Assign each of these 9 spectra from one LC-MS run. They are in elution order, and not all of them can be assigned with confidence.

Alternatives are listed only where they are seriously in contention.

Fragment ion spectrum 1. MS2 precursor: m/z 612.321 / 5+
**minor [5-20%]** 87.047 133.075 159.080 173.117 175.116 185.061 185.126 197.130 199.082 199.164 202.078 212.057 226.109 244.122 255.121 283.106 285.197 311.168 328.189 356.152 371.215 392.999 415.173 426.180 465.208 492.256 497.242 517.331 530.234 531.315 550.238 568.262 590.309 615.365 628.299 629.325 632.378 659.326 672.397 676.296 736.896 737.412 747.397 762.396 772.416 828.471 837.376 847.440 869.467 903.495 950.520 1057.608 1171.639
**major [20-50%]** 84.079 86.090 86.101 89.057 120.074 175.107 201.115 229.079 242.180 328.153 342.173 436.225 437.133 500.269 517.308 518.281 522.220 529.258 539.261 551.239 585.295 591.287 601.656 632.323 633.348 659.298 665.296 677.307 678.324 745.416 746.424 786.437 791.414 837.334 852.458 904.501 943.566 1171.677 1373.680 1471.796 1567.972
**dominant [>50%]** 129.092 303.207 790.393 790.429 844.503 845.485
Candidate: KAQFDSLIGNANNLVSNVNNVVLDVDKR picked at isotope +1
Chance of being right: 40%
Not ruled out: KAQFDSLIGNANNLVSN[Deamidated]VNNVVLDVDKR - 30%; KAQFDSLIGNAN[Deamidated]NLVSNVNNVVLDVDKR - 5%; KAQFDSLIGNANN[Deamidated]LVSNVNNVVLDVDKR - 5%
Annotated peaks under the best match: imm K-NH3 84.079 | y1 175.116 | b3-NH3 311.168 | y4 517.308 | b6-H2O 659.326 | y6 745.416 | y6 M+1 746.424 | y7 844.503 | b8 903.495 | b8 M+1 904.501 | y8 943.566 | y9 1057.608 | y10 1171.639 | b13 1373.680 | y13 1471.796

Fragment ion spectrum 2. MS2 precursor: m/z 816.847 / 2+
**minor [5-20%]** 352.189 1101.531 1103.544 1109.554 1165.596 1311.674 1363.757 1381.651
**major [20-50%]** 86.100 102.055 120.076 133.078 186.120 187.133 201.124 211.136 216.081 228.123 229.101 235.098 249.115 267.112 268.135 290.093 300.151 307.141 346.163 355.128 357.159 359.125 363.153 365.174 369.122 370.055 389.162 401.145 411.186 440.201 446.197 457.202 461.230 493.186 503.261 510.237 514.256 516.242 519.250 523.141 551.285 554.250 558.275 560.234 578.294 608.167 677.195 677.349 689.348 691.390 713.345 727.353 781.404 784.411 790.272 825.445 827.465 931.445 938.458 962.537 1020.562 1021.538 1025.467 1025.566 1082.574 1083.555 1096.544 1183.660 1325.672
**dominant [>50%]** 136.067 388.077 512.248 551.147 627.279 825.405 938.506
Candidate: C[Pyro-carbamidomethyl]DEYGSIVVDFSMK
Chance of being right: 65%
Annotated peaks: imm E 102.055 | b3 388.077 | y4 512.248 | b4 551.147 | b5 608.167 | y5 627.279 | b6-H2O 677.195 | b7-H2O 790.272 | y7 825.405 | y8 938.506 | y10 1082.574

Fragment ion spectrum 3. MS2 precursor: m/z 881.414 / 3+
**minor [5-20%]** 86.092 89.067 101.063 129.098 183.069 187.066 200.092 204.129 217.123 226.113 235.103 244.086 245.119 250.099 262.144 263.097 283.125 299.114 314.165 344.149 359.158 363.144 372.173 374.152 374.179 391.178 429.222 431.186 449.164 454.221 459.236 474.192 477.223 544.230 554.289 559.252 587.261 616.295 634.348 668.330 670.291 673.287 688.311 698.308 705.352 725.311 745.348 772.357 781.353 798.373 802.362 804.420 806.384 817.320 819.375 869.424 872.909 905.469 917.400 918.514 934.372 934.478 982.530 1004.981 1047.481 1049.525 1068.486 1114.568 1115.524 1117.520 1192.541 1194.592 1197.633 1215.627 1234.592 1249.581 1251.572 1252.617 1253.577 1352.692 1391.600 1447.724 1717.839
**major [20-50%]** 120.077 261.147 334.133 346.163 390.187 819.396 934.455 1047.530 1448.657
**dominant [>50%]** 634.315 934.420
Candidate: AQN[Deamidated]DDKLTIDFEGFIDNAPFEGGK
Chance of being right: 50%
Not ruled out: AQ[Deamidated]NDDKLTIDFEGFIDNAPFEGGK - 35%
Protein match: Trigger factor (tig, P56420)
Annotated peaks under the best match: DDK internal 359.158 | DFEG internal 449.164 | y6 634.315 | b6 673.287 | y7 705.352 | b14++ 798.373 | y8-NH3 802.362 | y8 819.396 | y16-H2O++ 869.424 | y9-NH3 917.400 | y9 934.420 | y10 1047.530 | y19++ 1049.525 | b10 1115.524 | y11 1194.592 | y12-NH3 1234.592 | b13 1448.657

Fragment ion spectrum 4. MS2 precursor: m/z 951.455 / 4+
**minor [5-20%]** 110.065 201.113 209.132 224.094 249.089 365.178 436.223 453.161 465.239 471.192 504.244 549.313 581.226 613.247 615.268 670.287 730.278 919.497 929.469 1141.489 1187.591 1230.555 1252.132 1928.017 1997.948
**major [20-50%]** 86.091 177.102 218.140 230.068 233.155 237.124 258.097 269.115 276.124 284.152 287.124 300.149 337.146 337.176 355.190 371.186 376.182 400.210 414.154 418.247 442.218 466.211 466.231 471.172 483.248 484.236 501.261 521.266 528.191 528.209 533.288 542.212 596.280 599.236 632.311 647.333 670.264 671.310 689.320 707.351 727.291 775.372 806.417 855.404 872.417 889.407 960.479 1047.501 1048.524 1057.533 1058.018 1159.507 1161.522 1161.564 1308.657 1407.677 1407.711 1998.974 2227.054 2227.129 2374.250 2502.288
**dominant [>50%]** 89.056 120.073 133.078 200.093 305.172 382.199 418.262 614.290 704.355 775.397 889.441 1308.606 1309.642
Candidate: QASITMGPSGN[Deamidated]GGAAGAFLDAALAQHVFNSANAGNDLSAK
Chance of being right: 65%
Not ruled out: QASITMGPSGNGGAAGAFLDAALAQHVFNSANAGNDLSAK picked at isotope +1 - 20%
Annotated peaks under the best match: y4 418.262 | y9-H2O++ 436.223 | b5-H2O 483.248 | b5-NH3 484.236 | b5 501.261 | y5 533.288 | b6-H2O 614.290 | b6 632.311 | y6 647.333 | b7-H2O 671.310 | b7 689.320 | y7 704.355 | y8 775.397 | b9-H2O 855.404 | y17++ 872.417 | y9 889.441 | y10 960.479 | y11 1047.501 | y21-H2O++ 1048.524 | y21++ 1057.533 | b13-H2O 1141.489 | b13 1159.507 | y12 1161.564 | y23++ 1187.591 | b14 1230.555 | y13 1308.606 | y14 1407.677 | y20 1998.974 | y22 2227.129

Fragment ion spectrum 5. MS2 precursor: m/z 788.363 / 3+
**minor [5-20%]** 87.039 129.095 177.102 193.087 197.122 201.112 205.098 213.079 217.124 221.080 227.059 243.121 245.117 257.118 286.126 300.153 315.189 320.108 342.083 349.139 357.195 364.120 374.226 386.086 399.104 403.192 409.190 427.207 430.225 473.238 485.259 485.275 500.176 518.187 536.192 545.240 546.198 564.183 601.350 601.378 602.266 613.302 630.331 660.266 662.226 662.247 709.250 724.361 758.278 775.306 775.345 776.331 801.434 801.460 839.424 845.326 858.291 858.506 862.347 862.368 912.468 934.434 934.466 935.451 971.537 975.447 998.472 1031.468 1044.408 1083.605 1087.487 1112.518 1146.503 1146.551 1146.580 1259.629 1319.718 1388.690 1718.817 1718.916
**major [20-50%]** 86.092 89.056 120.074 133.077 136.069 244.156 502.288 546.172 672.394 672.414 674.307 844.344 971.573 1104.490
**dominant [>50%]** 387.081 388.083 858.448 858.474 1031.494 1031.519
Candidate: DPNN[Deamidated]GYISLEIDPFLEDDAPK
Chance of being right: 80%
Not ruled out: DPN[Deamidated]NGYISLEIDPFLEDDAPK - 10%
Protein match: Transaldolase (tal, A0AAE7P948)
Annotated peaks under the best match: y4 430.225 | b6 662.247 | y6 674.307 | b7 775.345 | b8-H2O 844.344 | b8-NH3 845.326 | b8 862.368 | y8 934.466 | b9 975.447 | y9 1031.494 | b10-NH3 1087.487 | b10 1104.490 | y10 1146.551 | y11 1259.629 | y12 1388.690

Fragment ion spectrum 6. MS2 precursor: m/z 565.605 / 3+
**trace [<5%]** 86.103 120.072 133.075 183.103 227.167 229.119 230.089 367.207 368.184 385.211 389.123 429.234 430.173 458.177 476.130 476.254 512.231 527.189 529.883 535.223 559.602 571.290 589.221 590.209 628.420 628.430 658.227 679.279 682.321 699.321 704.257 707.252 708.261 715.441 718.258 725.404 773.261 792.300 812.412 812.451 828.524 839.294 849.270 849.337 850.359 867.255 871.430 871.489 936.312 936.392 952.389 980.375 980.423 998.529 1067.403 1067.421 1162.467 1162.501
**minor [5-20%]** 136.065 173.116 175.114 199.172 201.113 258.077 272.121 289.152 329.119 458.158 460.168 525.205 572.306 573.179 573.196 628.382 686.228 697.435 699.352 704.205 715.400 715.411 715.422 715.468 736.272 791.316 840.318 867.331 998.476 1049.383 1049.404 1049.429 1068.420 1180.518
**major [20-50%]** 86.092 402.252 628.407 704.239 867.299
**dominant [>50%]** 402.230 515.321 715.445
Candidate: unassigned

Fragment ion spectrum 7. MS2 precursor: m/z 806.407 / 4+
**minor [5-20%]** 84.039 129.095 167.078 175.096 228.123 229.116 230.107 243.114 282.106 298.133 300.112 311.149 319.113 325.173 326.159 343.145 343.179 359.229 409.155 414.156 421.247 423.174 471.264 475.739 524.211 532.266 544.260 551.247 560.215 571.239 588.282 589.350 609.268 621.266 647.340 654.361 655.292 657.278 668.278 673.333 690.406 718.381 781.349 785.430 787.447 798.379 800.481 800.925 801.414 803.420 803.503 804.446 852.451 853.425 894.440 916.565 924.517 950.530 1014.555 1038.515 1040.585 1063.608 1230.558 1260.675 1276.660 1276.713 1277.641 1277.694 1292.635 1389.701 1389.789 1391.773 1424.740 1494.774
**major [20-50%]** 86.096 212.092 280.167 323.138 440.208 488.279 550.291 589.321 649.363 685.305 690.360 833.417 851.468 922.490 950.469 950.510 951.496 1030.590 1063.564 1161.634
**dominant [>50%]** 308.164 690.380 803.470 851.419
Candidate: [Carbamidomethyl]-HLIEVSDVINDTTQPNLDMNLLTTEIAR
Chance of being right: 60%
Not ruled out: H[Carbamidomethyl]LIEVSDVINDTTQPNLDMNLLTTEIAR - 10%
Annotated peaks under the best match: imm L/I 86.096 | y4-NH3 471.264 | y4 488.279 | b4 550.291 | y5 589.321 | b5 649.363 | y6 690.380 | b6-H2O 718.381 | y14++ 800.925 | y7 803.470 | b7-H2O 833.417 | b7 851.419 | b8 950.510 | y9 1030.590 | b9 1063.564 | y10 1161.634 | y11 1276.660 | b11 1292.635

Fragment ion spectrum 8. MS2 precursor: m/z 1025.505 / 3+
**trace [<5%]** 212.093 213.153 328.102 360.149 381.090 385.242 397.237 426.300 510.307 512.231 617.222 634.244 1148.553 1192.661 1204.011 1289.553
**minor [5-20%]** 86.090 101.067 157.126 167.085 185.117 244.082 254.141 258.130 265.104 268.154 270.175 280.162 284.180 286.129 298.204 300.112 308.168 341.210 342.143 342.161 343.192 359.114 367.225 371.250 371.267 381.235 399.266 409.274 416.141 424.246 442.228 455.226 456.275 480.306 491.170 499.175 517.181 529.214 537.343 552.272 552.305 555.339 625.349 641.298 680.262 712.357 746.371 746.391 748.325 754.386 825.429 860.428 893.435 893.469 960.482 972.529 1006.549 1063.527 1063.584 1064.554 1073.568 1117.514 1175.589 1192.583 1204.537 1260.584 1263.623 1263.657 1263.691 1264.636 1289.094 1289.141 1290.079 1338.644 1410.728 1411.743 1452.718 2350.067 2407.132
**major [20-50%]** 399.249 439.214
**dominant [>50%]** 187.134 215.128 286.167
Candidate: TIALVGLGDQDTYSETFAEGIFH[Carbamidomethyl]IYEK
Chance of being right: 40%
Annotated peaks: a4 371.267 | b4 399.266 | y3 439.214 | b6-H2O 537.343 | y4 552.305 | b6 555.339 | y5 746.391 | y6 893.435 | y7 1006.549 | y9-NH3 1175.589 | y9 1192.583 | y21++ 1260.584 | y10 1263.623 | y22++ 1289.094 | y23++ 1338.644 | y11 1410.728 | y19 2350.067

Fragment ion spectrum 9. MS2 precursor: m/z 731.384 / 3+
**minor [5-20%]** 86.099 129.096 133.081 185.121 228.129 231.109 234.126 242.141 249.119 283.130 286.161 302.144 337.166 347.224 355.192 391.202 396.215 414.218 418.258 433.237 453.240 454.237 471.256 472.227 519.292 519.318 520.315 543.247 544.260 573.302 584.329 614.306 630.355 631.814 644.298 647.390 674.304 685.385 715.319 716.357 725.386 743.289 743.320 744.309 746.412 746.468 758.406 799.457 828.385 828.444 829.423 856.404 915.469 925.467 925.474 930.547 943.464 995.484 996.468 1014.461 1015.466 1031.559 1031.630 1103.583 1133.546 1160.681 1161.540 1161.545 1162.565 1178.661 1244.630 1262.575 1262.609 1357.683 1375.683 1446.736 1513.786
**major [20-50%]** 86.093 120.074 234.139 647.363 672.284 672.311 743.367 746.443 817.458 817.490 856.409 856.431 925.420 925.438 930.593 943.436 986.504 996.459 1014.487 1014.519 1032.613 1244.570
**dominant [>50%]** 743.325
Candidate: RE[Carbamidomethyl]AEEAISAFTLAVQTALSK
Chance of being right: 20%
Not ruled out: REAE[Carbamidomethyl]EAISAFTLAVQTALSK - 20%; [Carbamidomethyl]-REAEEAISAFTLAVQTALSK - 15%
Annotated peaks under the best match: imm L/I 86.099 | y2 234.139 | y3 347.224 | b3 414.218 | y4 418.258 | b8++ 472.227 | y5 519.318 | b4 543.247 | y6-NH3 630.355 | b11++ 631.814 | a5 644.298 | y6 647.363 | b5 672.284 | parent-H2O+++ 725.386 | b6 743.325 | y7 746.443 | y8-H2O 799.457 | y8 817.490 | b7 856.409 | b8-H2O 925.438 | y18++ 925.474 | y9 930.547 | b8 943.436 | b9-H2O 996.468 | b9 1014.487 | b19-H2O++ 1014.519 | a10 1133.546 | y11-H2O 1160.681 | b10 1161.545 | y11 1178.661 | b11-H2O 1244.570 | b11 1262.609 | b12-H2O 1357.683 | b12 1375.683 | b13 1446.736

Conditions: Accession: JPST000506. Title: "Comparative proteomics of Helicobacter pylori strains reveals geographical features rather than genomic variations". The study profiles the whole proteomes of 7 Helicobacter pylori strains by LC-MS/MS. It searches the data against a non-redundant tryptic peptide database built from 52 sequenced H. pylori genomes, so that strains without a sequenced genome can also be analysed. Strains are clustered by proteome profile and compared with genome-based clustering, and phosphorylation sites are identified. Recorded for this sample: organism: Helicobacter pylori. Proteolysis was carried out with trypsin.